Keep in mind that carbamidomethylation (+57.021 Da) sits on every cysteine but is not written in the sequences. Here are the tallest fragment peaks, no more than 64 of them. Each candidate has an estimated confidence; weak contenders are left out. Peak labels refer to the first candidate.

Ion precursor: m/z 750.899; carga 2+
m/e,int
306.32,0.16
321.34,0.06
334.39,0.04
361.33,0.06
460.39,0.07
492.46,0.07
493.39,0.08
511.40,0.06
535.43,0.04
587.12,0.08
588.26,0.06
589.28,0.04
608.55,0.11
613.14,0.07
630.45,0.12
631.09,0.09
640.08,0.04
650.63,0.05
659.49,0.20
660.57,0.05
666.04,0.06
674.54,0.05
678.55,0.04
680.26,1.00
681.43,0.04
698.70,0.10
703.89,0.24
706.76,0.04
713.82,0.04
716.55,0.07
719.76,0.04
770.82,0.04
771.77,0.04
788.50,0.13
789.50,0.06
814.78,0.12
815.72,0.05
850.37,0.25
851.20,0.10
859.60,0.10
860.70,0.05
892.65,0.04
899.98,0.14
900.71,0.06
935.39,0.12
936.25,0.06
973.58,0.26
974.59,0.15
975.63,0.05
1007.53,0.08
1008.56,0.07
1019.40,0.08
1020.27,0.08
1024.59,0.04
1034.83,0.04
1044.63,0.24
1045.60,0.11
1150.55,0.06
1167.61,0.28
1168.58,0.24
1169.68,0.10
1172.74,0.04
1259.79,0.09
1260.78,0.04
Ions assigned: y8 (973.58), y9 (1044.63), y5 (659.49), y8 iso1 (974.59), y6 (788.50), y11++ (630.45), y9 iso1 (1045.60), y7 (859.60), y11 (1259.79), y3 (460.39), b5-NH3 (511.40), y6 iso1 (789.50), y2 (361.33), y7 iso1 (860.70), y5 iso1 (660.57), y10 (1172.74), y11 iso1 (1260.78), b10-NH3 (1024.59)
Candidates:
1. QLSKANAEAQVWR (prob. 0.99)
Theoretical neutral mass: 1499.7845 Da
Stretches of unproven order: Q1-L2, A9-Q10, W12-R13

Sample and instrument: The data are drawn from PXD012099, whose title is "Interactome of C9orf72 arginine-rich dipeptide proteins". The sample derives from Drosophila melanogaster. Tandem affinity purification (protein G/streptavidin GSTAP tag, TEV cleavage) of dipeptide proteins from fly heads; trypsin digestion; C8 tip cleanup; nanoLC C18 90 min gradient; LTQ Orbitrap Velos top-15 DDA with CID; Mascot search. Conditions of this sample: material: brain (adult neurons); genotype: elavGS-driven polyPR (90-100 repeats) with GSTAP tag; treatment: bait: polyPR; extract: tandem affinity purification (GSTAP). Digest: trypsin. The instrument was LTQ Orbitrap Velos, and the fragmentation method was CID. MS2 resolution: low (0.5 m/z tolerance).